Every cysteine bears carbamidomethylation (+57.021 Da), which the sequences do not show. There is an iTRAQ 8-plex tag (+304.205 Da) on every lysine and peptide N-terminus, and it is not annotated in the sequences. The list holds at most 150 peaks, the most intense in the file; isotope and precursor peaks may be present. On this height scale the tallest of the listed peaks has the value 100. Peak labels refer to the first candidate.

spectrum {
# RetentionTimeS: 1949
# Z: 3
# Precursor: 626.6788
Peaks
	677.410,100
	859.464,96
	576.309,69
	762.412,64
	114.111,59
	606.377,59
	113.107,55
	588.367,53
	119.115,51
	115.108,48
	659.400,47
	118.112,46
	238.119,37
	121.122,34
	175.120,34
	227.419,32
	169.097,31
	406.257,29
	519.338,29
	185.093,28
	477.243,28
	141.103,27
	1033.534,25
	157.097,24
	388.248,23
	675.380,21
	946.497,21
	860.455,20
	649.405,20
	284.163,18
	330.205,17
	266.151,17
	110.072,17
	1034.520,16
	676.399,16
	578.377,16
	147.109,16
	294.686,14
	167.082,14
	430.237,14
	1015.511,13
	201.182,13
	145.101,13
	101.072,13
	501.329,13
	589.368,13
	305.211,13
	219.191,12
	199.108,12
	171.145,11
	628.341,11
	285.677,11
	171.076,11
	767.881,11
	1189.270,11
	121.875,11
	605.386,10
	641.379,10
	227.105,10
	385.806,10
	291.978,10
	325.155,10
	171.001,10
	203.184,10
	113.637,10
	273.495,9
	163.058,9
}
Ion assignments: Q immonium = 101.072; tag reporter = 113.107; tag reporter = 114.111; tag reporter = 115.108; tag reporter = 118.112; tag reporter = 119.115; tag reporter = 121.122; internal AP-28 = 141.103; internal SP-28 = 157.097; internal SP-18 = 167.082; internal AP = 169.097; y1 = 175.120; internal SP = 185.093; internal PSV-18 = 266.151; internal PSV = 284.163; whole tag = 305.211; b1 = 406.257; y8^2+ = 430.237; y4 = 477.243; b2-18 = 501.329; y5 = 576.309; a3 = 578.377; b3-18 = 588.367; b3-18 iso1 = 589.368; b3 = 606.377; b4-18 = 659.400; y6 = 675.380; b4 = 677.410; y7 = 762.412; y8 = 859.464; y9 = 946.497; y10-18 = 1015.511; y10 = 1033.534
Putative IDs:
- TLSAPASSPSVVSQSR, probability 0.99
Chemical formula: C72[13C]7H136N23[15N]O28 | Matched intensity: 71% | Cleavages seen: 11 of 15 | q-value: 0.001 | Order not shown by the fragments: L2-S3, P5-A6, S13-S15

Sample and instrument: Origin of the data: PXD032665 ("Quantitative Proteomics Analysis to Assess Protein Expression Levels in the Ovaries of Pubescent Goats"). Taxon: Capra hircus. Conditions of this sample: strain: Anhui white goat; material: ovary; itraq mix: prepubertal and pubertal ovaries. The proteins underwent trypsin digestion. Mass spectrometer used: Q Exactive HF.